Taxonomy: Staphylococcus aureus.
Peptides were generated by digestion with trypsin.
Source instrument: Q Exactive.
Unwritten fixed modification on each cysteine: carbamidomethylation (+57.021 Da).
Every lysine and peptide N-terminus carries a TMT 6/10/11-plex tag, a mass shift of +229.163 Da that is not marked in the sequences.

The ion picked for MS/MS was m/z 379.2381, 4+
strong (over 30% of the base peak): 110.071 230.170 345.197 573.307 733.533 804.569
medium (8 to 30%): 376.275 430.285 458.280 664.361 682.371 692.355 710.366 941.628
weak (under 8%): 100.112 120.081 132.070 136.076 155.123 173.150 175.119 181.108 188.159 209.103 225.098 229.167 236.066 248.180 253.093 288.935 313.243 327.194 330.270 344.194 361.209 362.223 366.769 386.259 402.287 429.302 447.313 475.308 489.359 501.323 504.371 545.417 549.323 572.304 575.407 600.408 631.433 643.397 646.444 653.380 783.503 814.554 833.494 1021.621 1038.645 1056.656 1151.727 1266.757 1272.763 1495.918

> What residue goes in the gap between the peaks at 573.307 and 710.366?
Here the gap is 137.059, a match for histidine (H) with its residue mass of 137.059.

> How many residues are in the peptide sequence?
7 residues in total.

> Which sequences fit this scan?
DIDHAKK
Match probability: 99%

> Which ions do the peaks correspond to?
imm H 110.071, int HA-CO 181.108, int HA 209.103, int DH-CO 225.098, intact tag 230.170, int DH 253.093, b1+ 345.197, y1+ 376.275, int AK 429.302, a2+ 430.285, b2+ 458.280, b3+ 573.307, a4+ 682.371, b4-H2O+ 692.355, b4+ 710.366, y2+ 733.533, y3+ 804.569, y4+ 941.628, y5-H2O+ 1038.645, y5+ 1056.656, y6-H2O+ 1151.727

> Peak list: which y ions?
y1, y2, y3, y4 and y5.

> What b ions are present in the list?
b1, b2, b3 and b4.

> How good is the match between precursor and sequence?
theoretical_mz=379.2381; error=0.0 ppm.

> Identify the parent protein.
Pyruvate kinase (pyk, Q99TG5), residues 134 to 140.